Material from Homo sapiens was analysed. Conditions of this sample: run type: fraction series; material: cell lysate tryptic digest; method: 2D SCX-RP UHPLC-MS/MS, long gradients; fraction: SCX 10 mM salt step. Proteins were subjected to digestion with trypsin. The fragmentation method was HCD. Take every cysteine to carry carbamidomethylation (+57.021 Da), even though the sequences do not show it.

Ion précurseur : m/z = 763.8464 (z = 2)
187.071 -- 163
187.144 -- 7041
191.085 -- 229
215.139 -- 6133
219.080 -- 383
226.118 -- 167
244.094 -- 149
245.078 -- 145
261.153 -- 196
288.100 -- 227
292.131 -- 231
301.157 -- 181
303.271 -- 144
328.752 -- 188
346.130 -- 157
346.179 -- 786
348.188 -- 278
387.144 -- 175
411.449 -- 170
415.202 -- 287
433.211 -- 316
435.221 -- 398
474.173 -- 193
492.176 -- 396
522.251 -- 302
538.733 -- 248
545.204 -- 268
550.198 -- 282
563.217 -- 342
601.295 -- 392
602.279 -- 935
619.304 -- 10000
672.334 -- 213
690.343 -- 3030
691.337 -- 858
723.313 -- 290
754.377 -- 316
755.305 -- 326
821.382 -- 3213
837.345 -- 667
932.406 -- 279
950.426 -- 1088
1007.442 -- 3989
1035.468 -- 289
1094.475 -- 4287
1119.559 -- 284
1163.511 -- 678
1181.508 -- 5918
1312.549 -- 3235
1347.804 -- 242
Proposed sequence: TLMSSGQ[Deamidated]MAPSSSNK
Estimated confidence: confident
Next best: none
PTMs: deamidation on Q7
Share of listed intensity explained: 89%
Backbone bonds with an ion: 12 of 14
Protein match: Proteasome adapter and scaffold protein ECM29 (ECPAS, Q5VYK3)
Species: Homo sapiens
Observed mass: 1525.678 Da
Residues whose order the peaks leave open: T1-L2, N14-K15
Peak labels: [(187.071, "int(GQ[Deamidated])"), (187.144, "a_2"), (191.085, "int(MS-CO)"), (215.139, "b_2"), (219.080, "int(MS)"), (261.153, "y_2"), (346.179, "b_3"), (348.188, "y_3"), (415.202, "b_4-H2O"), (433.211, "b_4"), (435.221, "y_4"), (522.251, "y_5"), (538.733, "y_11-H2O++"), (601.295, "y_6-H2O"), (602.279, "y_6-NH3"), (619.304, "y_6"), (672.334, "y_7-H2O"), (690.343, "y_7"), (821.382, "y_8"), (837.345, "b_8"), (932.406, "y_9-H2O"), (950.426, "y_9"), (1007.442, "y_10"), (1094.475, "y_11"), (1181.508, "y_12"), (1312.549, "y_13")]